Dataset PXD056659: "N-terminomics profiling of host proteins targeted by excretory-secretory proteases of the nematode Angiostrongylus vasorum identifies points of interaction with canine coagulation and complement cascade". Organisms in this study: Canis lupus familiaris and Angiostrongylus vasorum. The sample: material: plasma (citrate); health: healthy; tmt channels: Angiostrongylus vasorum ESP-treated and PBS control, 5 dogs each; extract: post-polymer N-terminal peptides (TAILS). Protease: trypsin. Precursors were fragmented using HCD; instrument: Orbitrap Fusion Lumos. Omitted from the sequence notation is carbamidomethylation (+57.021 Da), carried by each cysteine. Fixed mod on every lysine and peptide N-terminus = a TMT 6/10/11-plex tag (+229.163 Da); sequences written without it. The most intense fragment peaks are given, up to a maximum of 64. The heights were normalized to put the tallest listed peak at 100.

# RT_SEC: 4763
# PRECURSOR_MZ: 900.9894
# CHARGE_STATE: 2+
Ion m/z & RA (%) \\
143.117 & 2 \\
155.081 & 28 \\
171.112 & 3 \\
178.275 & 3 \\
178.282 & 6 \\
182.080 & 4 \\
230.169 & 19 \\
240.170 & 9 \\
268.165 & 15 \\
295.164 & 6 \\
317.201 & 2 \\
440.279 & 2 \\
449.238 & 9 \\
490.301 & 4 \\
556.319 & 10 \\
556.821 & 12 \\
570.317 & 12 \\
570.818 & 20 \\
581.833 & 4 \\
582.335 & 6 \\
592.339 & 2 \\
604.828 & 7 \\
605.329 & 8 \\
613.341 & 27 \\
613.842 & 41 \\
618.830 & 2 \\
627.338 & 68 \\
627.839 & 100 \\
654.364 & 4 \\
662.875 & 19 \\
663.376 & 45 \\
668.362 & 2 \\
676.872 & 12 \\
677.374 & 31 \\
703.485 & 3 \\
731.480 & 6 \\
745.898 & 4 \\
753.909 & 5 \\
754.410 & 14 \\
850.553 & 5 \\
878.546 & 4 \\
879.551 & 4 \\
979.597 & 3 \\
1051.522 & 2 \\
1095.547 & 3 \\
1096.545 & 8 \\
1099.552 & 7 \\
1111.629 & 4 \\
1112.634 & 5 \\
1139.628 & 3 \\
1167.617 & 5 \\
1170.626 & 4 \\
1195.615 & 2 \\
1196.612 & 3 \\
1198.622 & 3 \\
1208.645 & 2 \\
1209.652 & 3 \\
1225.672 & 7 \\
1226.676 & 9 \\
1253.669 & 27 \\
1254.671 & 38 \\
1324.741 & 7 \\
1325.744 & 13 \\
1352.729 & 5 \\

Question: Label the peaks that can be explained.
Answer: {"y1": 182.080, "y2": 295.164, "y4": 449.238, "b1": 317.201, "b3": 731.480, "b4": 878.546, "b5": 979.597, "b6": 1139.628, "b6(2+)": 570.317, "b7": 1253.669, "b7(2+)": 627.338, "b8": 1352.729, "b8(2+)": 676.872, "b10(2+)": 753.909, "b7-NH3(2+)": 618.830, "b8-NH3(2+)": 668.362, "a3": 703.485, "a4": 850.553, "a6": 1111.629, "a7": 1225.672, "a8": 1324.741, "int. PGI": 268.165, "intact tag": 230.169, "b7(2+) isotope": 627.839, "b4 isotope": 879.551, "a6 isotope": 1112.634, "a7 isotope": 1226.676, "b7 isotope": 1254.671}

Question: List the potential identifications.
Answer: SGKFTCNVPGIY [confident]

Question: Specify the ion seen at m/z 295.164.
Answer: The peak at m/z 295.164 comes from y2, that is, the last 2 residues (IY), charge 1+.

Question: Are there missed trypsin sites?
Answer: It contains 1, located after K3.

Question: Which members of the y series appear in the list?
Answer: y1, y2 and y4.